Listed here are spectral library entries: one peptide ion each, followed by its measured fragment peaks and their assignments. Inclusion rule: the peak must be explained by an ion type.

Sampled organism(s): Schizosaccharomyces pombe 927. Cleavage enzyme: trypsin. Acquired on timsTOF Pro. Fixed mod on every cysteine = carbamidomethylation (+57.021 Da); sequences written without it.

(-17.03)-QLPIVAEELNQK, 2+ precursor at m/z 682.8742
201.087 [0.035] internal-AE
211.142 [0.069] internal-LP
258.141 [0.038] y2-NH3
275.168 [0.115] y2
310.214 [0.071] internal-PIV
322.174 [0.223] b3
372.189 [0.151] y3-NH3
389.214 [0.196] y3
407.264 [0.300] a4
435.258 [0.291] b4
443.213 [0.032] internal-AEEL
485.274 [0.052] y4-NH3
486.217 [0.031] internal-EELN
502.295 [0.088] y4
506.330 [0.026] a5
510.293 [0.025] internal-PIVAE
534.329 [0.278] b5
562.308 [0.042] y10-NH3 2+
570.814 [0.346] y10 2+
631.343 [0.161] y5
743.360 [0.103] y6-NH3
760.382 [0.378] y6
814.393 [0.152] y7-NH3
831.420 [1.000] y7
913.472 [0.056] y8-NH3
930.488 [0.216] y8
1043.575 [0.090] y9
How sure: confident